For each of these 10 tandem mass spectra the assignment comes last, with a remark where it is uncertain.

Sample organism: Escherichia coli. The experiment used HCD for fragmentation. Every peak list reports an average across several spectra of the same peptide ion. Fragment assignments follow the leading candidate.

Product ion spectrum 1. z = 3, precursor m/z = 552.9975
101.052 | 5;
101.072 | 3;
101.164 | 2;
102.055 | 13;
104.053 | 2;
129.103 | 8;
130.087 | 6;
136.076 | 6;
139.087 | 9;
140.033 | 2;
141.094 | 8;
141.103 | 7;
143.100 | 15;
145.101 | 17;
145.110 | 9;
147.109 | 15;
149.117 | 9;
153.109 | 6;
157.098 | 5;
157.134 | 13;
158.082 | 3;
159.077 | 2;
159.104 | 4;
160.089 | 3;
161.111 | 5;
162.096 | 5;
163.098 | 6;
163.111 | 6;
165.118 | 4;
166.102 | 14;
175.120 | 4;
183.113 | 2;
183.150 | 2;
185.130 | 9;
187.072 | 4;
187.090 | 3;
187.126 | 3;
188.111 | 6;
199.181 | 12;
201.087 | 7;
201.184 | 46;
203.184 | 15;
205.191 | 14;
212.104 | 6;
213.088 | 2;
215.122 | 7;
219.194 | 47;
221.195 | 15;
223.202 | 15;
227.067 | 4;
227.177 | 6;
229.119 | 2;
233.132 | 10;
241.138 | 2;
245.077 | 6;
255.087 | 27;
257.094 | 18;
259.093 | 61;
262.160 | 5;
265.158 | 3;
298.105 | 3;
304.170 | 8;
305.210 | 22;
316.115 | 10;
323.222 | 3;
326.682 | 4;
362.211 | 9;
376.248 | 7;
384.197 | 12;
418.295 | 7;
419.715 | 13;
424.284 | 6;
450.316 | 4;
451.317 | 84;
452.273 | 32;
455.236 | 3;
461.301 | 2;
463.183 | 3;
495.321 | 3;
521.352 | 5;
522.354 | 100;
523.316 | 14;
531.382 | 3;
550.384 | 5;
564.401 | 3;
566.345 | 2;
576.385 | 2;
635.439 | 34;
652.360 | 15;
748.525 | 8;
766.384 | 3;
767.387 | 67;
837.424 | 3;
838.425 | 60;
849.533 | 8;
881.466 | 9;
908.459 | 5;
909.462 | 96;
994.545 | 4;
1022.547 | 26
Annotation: y1 at 451.317, y2 at 522.354, y3 at 635.439, y4 at 748.525, b2 at 523.316, b3 at 652.360, b4 at 767.387, b5 at 838.425, b6 at 909.462, b7 at 1022.547, a1 at 424.284, a2 at 495.321, a6 at 881.466, a7 at 994.545, AL-CO internal at 157.134, DA-CO internal at 159.077, AL internal at 185.130, DA internal at 187.072, LL-CO internal at 199.181, AE internal at 201.087, ED-H2O internal at 227.067, LL internal at 227.177, ED internal at 245.077, AED-H2O internal at 298.105, AED internal at 316.115, imm. E at 102.055, cleaved tag at 305.210
Likeliest peptide: (itraq8)-FAEDAALLAK(itraq8) (99%)
Bonds covered: 8 of 9
Order not fixed by the main ion series: F1-A2

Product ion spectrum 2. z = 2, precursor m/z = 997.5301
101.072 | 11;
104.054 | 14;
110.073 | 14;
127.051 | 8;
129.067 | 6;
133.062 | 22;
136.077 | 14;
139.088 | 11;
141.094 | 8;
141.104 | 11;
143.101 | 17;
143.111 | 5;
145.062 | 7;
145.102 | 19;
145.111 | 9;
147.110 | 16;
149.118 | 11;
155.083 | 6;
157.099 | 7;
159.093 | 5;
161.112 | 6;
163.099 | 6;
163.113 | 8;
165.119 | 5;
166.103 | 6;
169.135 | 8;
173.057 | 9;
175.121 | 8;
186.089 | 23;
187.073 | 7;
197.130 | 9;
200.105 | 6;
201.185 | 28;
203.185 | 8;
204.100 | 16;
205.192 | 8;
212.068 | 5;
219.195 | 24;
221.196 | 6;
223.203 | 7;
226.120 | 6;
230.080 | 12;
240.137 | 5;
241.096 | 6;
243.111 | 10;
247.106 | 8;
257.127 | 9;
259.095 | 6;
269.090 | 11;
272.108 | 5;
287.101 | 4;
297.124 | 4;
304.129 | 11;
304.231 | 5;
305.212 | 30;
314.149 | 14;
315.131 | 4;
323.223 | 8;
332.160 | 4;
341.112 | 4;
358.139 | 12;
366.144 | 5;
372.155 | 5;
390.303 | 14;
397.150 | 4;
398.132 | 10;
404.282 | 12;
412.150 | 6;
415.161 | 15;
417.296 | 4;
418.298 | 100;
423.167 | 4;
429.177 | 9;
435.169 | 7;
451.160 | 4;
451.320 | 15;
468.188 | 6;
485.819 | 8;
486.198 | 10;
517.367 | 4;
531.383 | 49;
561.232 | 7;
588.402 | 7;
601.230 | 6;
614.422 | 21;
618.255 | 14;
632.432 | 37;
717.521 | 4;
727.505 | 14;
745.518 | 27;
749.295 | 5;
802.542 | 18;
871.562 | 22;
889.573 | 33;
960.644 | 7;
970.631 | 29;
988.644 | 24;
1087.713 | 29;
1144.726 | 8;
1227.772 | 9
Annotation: y1 at 133.062, y2 at 204.100, y3 at 332.160, y6 at 561.232, y7 at 618.255, y8 at 749.295, b1 at 418.298, b2 at 531.383, b3 at 632.432, b4 at 745.518, b5 at 802.542, b6 at 889.573, b7 at 988.644, b8 at 1087.713, b9 at 1144.726, y2-H2O at 186.089, y2-NH3 at 187.073, y3-H2O at 314.149, y3-NH3 at 315.131, y4-NH3 at 372.155, y5-NH3 at 429.177, y7-NH3 at 601.230, b3-H2O at 614.422, b4-H2O at 727.505, b6-H2O at 871.562, b7-H2O at 970.631, b10-H2O at 1227.772, a1 at 390.303, a4 at 717.521, a7 at 960.644, GS-H2O internal at 127.051, GS internal at 145.062, VG internal at 157.099, GN(deam) internal at 173.057, QA internal at 200.105, GN(deam)G internal at 230.080, GGQ internal at 243.111, GQA internal at 257.127, GN(deam)GG internal at 287.101, N(deam)GGQ internal at 358.139, imm. Q at 101.072, imm. M at 104.054, cleaved tag at 305.212
Likeliest peptide: (itraq8)-IITIGSVVGTMGN(deam)GGQAN (99%)
Bonds covered: 15 of 17
Order not fixed by the main ion series: N13-G15

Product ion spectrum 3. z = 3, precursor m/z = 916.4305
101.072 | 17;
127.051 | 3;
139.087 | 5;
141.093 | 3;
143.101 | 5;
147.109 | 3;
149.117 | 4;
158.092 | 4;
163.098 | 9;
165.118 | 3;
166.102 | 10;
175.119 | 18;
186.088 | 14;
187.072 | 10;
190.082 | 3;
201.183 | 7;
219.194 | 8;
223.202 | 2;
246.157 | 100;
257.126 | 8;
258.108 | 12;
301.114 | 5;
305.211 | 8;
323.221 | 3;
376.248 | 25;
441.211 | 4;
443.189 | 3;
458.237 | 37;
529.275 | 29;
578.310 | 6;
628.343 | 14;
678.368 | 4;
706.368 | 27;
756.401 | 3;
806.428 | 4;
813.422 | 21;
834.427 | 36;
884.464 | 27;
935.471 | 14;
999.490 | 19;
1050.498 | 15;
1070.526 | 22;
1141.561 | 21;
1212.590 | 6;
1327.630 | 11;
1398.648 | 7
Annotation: y1 at 175.119, y2 at 246.157, y4 at 458.237, y5 at 529.275, y6 at 628.343, y7 at 756.401, y8 at 813.422, y9 at 884.464, y10 at 999.490, y11 at 1070.526, y12 at 1141.561, y13 at 1212.590, y14 at 1327.630, b1 at 376.248, b3 at 578.310, b5 at 706.368, b6 at 834.427, b7 at 935.471, b8 at 1050.498, y1-NH3 at 158.092, y4-NH3 at 441.211, a5 at 678.368, a6 at 806.428, GQ internal at 186.088, AN(deam) internal at 187.072, GAQ internal at 257.126, AN(deam)A internal at 258.108, imm. Q at 101.072, cleaved tag at 305.211
Likeliest peptide: (itraq8)-ADSGAQTN(deam)NGQAN(deam)AAADAGQVAPDAR (65%); or (itraq8)-ADSGAQTNN(deam)GQAN(deam)AAADAGQVAPDAR (25%)
These differ only in where the modification sits.

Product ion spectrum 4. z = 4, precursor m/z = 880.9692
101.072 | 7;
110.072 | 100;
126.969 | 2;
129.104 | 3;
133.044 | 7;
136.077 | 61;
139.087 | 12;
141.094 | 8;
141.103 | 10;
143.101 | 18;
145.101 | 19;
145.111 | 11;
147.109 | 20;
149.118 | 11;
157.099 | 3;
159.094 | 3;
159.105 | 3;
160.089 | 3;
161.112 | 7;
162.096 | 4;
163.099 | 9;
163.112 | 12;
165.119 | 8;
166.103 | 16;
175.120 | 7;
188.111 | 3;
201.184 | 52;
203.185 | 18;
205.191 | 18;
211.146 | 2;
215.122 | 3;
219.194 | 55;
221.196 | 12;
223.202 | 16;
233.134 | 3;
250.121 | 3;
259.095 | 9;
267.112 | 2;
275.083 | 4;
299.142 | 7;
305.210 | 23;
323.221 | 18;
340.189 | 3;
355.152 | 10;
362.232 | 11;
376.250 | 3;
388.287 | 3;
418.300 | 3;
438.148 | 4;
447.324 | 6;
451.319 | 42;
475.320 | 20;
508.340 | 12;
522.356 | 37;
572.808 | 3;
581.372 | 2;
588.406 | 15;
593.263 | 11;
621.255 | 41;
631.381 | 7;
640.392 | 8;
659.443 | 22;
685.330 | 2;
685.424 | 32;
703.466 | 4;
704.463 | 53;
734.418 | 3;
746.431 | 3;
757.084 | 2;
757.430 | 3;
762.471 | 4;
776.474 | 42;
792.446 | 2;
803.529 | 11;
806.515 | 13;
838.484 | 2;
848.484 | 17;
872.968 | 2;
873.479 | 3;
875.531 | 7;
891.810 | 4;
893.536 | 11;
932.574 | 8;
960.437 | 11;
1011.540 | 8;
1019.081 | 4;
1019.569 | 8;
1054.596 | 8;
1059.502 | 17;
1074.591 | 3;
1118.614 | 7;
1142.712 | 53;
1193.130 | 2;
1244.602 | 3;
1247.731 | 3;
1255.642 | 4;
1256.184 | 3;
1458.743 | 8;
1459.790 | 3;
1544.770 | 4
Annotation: y1 at 451.319, y2 at 522.356, y3 at 685.424, y4 at 848.484, y5 at 1011.540, b1 at 362.232, b2 at 475.320, b3 at 588.406, b4 at 659.443, b5 at 806.515, b6 at 893.536, b9++ at 776.474, b14++ at 1019.081, b15++ at 1054.596, b16++ at 1118.614, b18++ at 1255.642, y15-NH3++ at 1193.130, y20-NH3++ at 1458.743, b6-H2O at 875.531, a2 at 447.324, C(cam)NY internal at 438.148, SPEK(itraq8) internal at 746.431, imm. Q at 101.072, imm. C(cam) at 133.044, imm. Y at 136.077, cleaved tag at 305.210, b14++ 13C at 1019.569
Likeliest peptide: (itraq8)-GLLAFSPEK(itraq8)PGTTEAQC(cam)NYYYAK(itraq8) (99%)
Bonds covered: 15 of 22
Order not fixed by the main ion series: P7-K9, P10-E14, C17-N18

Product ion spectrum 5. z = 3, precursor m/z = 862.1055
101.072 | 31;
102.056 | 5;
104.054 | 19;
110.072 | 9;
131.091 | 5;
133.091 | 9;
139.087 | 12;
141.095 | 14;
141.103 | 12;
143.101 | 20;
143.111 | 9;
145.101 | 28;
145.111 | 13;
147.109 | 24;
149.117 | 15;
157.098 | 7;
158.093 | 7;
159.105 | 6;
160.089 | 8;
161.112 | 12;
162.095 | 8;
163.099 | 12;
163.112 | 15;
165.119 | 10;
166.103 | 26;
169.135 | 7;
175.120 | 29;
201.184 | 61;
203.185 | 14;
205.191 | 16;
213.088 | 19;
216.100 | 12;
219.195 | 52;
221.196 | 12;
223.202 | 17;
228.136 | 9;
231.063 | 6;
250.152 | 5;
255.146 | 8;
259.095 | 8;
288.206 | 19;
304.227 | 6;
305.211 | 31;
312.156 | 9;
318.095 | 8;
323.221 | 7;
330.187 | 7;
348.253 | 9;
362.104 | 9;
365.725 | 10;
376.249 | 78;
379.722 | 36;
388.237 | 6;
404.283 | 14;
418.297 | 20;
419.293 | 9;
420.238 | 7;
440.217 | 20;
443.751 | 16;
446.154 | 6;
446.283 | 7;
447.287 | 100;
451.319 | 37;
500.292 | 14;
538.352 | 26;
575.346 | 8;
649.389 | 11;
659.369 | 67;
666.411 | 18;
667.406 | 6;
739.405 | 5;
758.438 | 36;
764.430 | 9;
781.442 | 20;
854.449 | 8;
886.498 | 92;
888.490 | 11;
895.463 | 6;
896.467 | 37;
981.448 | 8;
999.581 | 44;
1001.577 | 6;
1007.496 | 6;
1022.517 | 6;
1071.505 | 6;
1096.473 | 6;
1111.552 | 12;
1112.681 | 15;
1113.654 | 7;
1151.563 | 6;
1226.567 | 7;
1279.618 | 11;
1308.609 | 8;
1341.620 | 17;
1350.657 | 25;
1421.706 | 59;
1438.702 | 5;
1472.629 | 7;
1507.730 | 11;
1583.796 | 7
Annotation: y1 at 451.319, y2 at 538.352, y3 at 666.411, y4 at 781.442, y5 at 896.467, y7 at 1111.552, y8 at 1226.567, y9 at 1341.620, y10 at 1472.629, b1 at 376.249, b2 at 447.287, b4 at 659.369, b5 at 758.438, b6 at 886.498, b7 at 999.581, b8 at 1112.681, y3-NH3 at 649.389, y5-NH3++ at 440.217, y6-NH3 at 1007.496, a1 at 348.253, a2 at 419.293, PD internal at 213.088, SQ internal at 216.100, VQ internal at 228.136, N(deam)D internal at 231.063, PDV internal at 312.156, N(deam)DS internal at 318.095, MN(deam)D internal at 362.104, N(deam)DSQ internal at 446.154, imm. Q at 101.072, imm. M at 104.054, cleaved tag at 305.211, y3 13C at 667.406
Likeliest peptide: (itraq8)-AAPDVQLLMN(deam)DSQN(deam)DQSK(itraq8) (99%)
Bonds covered: 15 of 17
Order not fixed by the main ion series: P3-D4, S12-Q13

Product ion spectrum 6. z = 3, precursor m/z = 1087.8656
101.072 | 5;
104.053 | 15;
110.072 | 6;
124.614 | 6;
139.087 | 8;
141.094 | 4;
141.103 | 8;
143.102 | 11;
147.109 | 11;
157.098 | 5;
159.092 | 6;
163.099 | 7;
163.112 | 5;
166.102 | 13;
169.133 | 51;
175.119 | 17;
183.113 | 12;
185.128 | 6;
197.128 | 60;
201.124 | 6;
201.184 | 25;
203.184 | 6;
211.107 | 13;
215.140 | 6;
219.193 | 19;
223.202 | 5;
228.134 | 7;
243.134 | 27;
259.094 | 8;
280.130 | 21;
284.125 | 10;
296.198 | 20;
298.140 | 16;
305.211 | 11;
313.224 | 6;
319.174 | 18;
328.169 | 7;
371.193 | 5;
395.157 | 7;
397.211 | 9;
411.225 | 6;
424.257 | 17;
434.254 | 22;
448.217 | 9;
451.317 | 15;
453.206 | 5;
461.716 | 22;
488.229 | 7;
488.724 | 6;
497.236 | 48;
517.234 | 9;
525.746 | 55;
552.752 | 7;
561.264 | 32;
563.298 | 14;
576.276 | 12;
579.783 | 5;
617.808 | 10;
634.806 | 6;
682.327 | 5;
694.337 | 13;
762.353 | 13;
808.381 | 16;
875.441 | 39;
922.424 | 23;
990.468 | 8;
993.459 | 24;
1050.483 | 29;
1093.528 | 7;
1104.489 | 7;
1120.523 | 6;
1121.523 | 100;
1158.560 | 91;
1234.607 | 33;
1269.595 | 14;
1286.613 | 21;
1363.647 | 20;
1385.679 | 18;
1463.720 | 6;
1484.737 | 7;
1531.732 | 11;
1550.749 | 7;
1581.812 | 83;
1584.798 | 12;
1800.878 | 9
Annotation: y1 at 175.119, y3 at 319.174, y4 at 448.217, y5 at 576.276, y6 at 762.353, y7 at 875.441, y8 at 990.468, y10 at 1158.560, y10++ at 579.783, y11 at 1286.613, y12 at 1385.679, y13 at 1484.737, y14 at 1581.812, b1 at 434.254, b2 at 563.298, b3 at 694.337, b4 at 808.381, b5 at 922.424, b6 at 993.459, b7 at 1050.483, b8 at 1121.523, b9 at 1234.607, b10 at 1363.647, y5-NH3++ at 280.130, y11-NH3 at 1269.595, y11-H2O++ at 634.806, b8-NH3 at 1104.489, b12-H2O at 1531.732, a8 at 1093.528, PV-CO internal at 169.133, AI internal at 185.128, PV internal at 197.128, IE-CO internal at 215.140, VQ internal at 228.134, IE internal at 243.134, PAD internal at 284.125, PVV internal at 296.198, MPV internal at 328.169, GAIE internal at 371.193, PADL internal at 397.211, PVVQ internal at 424.257, imm. Q at 101.072, imm. M at 104.053, imm. W at 159.092, cleaved tag at 305.211
Likeliest peptide: (itraq8)-EEMNNAGAIEVSMPVVQPADLWQESGR (99%)
Bonds covered: 22 of 26
Order not fixed by the main ion series: V11-M13, P18-A19, S25-G26

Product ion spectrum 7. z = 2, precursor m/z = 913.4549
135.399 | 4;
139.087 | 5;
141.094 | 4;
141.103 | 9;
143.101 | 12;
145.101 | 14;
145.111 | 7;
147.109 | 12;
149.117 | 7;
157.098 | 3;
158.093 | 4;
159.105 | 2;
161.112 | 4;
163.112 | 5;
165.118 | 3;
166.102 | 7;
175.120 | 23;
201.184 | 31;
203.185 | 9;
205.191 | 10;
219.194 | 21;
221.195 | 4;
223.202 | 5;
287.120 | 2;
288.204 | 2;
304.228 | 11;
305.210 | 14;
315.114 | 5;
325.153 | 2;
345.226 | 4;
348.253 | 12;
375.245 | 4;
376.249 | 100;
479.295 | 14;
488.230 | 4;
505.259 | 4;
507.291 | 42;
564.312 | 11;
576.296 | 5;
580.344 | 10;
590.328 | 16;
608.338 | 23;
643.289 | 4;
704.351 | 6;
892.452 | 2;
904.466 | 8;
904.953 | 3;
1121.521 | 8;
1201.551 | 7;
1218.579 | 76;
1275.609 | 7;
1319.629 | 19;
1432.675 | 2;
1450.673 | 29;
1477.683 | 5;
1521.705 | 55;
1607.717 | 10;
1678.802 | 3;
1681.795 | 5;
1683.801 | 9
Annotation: y1 at 175.120, y2 at 288.204, y3 at 345.226, y4 at 505.259, y5 at 576.296, y6 at 704.351, y8 at 904.466, y10 at 1121.521, y11 at 1218.579, y12 at 1319.629, y13 at 1450.673, b1 at 376.249, b2 at 507.291, b3 at 608.338, y1-NH3 at 158.093, y4-NH3 at 488.230, y11-NH3 at 1201.551, y13-H2O at 1432.675, b3-H2O at 590.328, b12-NH3 at 1521.705, a1 at 348.253, a2 at 479.295, a3 at 580.344, p-NH3++ at 904.953, PGC(cam) internal at 315.114, PGC(cam)TVQ internal at 643.289, cleaved tag at 305.210
Likeliest peptide: (itraq8)-AMTPGC(cam)TVQAC(cam)GLR (99%)
Bonds covered: 11 of 13
Order not fixed by the main ion series: G5-C6, T7-V8

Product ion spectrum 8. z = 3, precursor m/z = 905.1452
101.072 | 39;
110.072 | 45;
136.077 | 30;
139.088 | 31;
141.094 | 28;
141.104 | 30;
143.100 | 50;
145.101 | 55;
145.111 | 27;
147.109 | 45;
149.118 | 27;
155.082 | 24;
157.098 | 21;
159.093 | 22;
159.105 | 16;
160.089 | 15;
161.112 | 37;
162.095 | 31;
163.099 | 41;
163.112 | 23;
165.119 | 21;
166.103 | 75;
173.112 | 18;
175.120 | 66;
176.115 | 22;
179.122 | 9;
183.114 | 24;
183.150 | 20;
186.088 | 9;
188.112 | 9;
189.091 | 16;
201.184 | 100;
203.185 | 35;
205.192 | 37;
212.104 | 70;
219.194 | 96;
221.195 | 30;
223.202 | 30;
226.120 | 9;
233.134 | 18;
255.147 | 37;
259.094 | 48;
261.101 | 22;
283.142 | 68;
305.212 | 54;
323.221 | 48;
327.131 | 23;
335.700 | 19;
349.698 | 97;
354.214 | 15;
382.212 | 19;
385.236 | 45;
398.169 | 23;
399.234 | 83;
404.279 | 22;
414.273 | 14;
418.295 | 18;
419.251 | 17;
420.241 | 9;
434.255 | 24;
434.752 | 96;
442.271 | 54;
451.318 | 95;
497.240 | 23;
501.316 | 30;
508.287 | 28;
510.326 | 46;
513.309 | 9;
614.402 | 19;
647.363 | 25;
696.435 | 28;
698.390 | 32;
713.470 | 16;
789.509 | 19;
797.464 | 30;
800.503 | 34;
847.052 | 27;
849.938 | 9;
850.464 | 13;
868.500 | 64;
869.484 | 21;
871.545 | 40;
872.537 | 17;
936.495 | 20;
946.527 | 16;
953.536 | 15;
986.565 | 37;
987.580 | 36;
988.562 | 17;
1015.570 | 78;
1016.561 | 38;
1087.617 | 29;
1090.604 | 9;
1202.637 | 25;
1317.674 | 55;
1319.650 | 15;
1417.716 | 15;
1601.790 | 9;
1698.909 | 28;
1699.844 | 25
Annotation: y1 at 175.120, y5 at 501.316, y6 at 614.402, y7 at 713.470, y8 at 800.503, y9 at 871.545, y10 at 986.565, y11 at 1087.617, y12 at 1202.637, y13 at 1317.674, y18++ at 849.938, b1 at 442.271, b2 at 513.309, b4 at 698.390, b4++ at 349.698, b5 at 797.464, b5++ at 399.234, b6 at 868.500, b6++ at 434.752, b7 at 1015.570, b7++ at 508.287, y7-NH3 at 696.435, a1 at 414.273, a7 at 987.580, GGA internal at 186.088, PGG internal at 212.104, PGGA internal at 283.142, PGGAV internal at 382.212, PGGAVD internal at 497.240, imm. Q at 101.072, imm. H at 110.072, cleaved tag at 305.212, y9 13C at 872.537, b7 13C at 1016.561
Likeliest peptide: (itraq8)-HAGQVAFPGGAVDDTDASVIAAALR (99%)
Bonds covered: 16 of 24
Order not fixed by the main ion series: G3-Q4, P8-V12, A21-L24

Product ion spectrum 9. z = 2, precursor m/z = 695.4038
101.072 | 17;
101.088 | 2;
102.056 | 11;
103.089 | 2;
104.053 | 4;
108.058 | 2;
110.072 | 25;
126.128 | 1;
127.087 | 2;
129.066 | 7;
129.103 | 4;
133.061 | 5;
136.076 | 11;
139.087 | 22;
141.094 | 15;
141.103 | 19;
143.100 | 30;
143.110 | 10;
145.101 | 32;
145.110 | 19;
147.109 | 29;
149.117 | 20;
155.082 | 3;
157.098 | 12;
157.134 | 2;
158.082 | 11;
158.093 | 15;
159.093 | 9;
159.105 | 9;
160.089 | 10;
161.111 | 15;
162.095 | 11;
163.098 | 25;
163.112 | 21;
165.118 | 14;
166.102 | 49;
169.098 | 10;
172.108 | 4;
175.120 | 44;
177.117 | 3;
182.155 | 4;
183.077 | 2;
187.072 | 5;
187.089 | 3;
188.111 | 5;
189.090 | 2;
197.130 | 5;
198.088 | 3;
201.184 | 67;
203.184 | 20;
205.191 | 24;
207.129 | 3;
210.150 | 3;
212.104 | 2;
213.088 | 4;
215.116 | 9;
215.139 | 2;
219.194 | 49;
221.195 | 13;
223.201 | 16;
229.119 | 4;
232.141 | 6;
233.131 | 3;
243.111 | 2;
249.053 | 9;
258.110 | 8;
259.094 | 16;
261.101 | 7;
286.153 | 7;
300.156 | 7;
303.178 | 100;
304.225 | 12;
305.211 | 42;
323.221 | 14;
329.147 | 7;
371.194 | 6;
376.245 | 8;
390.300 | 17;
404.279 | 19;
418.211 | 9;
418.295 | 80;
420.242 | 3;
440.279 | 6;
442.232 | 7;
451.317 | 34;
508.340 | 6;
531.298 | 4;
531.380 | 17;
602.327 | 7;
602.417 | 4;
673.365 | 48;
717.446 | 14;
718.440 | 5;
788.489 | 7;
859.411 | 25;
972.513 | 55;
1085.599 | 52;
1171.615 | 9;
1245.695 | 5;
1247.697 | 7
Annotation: y1 at 175.120, y2 at 232.141, y3 at 303.178, y4 at 418.211, y5 at 531.298, y6 at 602.327, y7 at 673.365, y10 at 972.513, b1 at 418.295, b2 at 531.380, b3 at 602.417, b4 at 717.446, b5 at 788.489, y1-NH3 at 158.093, y2-NH3 at 215.116, y3-NH3 at 286.153, a1 at 390.300, ADA internal at 258.110, IAD internal at 300.156, ADAA internal at 329.147, IADA internal at 371.194, cleaved tag at 305.211, b4 13C at 718.440
Likeliest peptide: (itraq8)-IIADAAIDAGR (99%)
Bonds covered: 10 of 10
Order not fixed by the main ion series: none

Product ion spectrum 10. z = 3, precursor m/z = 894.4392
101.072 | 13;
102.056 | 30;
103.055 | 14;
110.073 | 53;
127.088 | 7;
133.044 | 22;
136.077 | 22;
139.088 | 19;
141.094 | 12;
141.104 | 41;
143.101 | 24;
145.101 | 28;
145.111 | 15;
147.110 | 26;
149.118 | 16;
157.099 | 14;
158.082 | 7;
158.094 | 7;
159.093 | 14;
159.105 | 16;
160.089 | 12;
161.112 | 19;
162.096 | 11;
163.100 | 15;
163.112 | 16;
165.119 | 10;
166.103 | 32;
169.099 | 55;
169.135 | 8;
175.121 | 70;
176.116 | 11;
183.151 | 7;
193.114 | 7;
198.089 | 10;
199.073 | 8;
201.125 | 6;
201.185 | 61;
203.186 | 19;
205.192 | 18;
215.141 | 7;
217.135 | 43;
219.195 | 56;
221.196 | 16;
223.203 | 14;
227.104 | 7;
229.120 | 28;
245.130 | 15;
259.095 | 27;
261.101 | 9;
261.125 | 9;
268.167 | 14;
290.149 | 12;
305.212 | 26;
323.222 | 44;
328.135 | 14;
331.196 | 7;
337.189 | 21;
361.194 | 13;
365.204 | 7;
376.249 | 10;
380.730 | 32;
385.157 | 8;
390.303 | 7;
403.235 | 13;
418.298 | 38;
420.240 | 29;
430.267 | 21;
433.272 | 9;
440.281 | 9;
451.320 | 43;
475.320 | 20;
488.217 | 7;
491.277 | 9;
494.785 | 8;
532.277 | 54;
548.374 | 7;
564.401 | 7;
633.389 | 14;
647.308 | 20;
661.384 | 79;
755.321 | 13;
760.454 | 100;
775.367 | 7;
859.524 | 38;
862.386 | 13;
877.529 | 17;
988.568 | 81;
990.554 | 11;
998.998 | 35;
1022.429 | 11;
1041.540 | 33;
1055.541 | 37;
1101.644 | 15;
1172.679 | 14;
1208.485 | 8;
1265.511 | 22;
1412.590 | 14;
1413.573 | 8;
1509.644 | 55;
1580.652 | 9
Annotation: y1 at 175.121, y2 at 290.149, y3 at 403.235, y4 at 532.277, y5 at 647.308, y6 at 775.367, y7 at 862.386, y8 at 1022.429, y10 at 1208.485, y11 at 1265.511, y12 at 1412.590, y13 at 1509.644, y13++ at 755.321, y14 at 1580.652, b1 at 420.240, b2 at 491.277, b4 at 661.384, b5 at 760.454, b6 at 859.524, b7 at 988.568, b8 at 1101.644, b9 at 1172.679, y1-NH3 at 158.094, y3-H2O++ at 193.114, a4 at 633.389, PFGGE internal at 488.217, imm. Q at 101.072, imm. E at 102.056, imm. C(cam) at 133.044, cleaved tag at 305.212, y12 13C at 1413.573
Likeliest peptide: (itraq8)-DAGLVVEIAPFGGEC(cam)SQN(deam)EIDR (99%)
Bonds covered: 19 of 21
Order not fixed by the main ion series: G3-L4, G13-E14